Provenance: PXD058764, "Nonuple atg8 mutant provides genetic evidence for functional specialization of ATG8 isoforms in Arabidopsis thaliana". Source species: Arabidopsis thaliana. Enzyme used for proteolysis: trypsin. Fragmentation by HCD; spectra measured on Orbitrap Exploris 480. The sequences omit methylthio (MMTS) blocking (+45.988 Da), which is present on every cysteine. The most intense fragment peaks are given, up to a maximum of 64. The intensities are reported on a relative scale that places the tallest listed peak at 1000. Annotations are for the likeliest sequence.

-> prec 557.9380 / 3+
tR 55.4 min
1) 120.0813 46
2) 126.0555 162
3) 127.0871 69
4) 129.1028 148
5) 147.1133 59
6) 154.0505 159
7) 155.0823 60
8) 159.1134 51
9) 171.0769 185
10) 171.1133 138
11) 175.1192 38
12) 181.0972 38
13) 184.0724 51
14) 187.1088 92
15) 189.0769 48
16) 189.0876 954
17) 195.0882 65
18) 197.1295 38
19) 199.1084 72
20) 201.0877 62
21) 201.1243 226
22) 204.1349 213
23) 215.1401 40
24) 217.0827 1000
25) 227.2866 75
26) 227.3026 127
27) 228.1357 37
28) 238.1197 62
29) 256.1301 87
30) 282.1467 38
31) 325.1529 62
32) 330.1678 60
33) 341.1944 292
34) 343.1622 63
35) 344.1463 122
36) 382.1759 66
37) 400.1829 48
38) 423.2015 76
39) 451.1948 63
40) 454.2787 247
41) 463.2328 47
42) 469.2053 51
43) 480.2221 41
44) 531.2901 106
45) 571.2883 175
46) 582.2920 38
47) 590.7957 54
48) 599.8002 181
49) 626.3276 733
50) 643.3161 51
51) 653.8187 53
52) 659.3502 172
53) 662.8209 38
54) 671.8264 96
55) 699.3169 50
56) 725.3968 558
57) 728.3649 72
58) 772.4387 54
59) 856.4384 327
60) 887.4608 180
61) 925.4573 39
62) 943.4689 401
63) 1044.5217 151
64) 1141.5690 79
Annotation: 147.1133 y1 +K | 204.1349 y2 +G | 341.1944 y3 +H | 454.2787 y4 +I | 626.3276 y6 +GD | 725.3968 y7 +V | 856.4384 y8 +M | 943.4689 y9 +S | 1044.5217 y10 +T | 1141.5690 y11 +P | 571.2883 y11++ | 599.8002 y12++ +G | 643.3161 y13++ +S | 671.8264 y14++ +G | 728.3649 y15++ +I | 217.0827 b2 +SE | 330.1678 b3 +I | 129.1028 y1-H2O | 187.1088 y2-NH3 | 925.4573 y9-H2O | 463.2328 y9-H2O++ | 590.7957 y12-H2O++ | 662.8209 y14-H2O++ | 189.0876 a2 | 127.0871 internal GP-CO | 155.0823 internal GP | 171.1133 internal IG | 181.0972 internal PT-H2O | 195.0882 internal HG | 199.1084 internal PT | 238.1197 internal GPT-H2O | 256.1301 internal GPT | 343.1622 internal SGPT | 423.2015 internal GDIH
Peptide call: SEIGSGPTSMVGDIHGK
Chance of being right: 0.99
Elemental formula: C69H114N20O26S | Share of listed intensity explained: 73% | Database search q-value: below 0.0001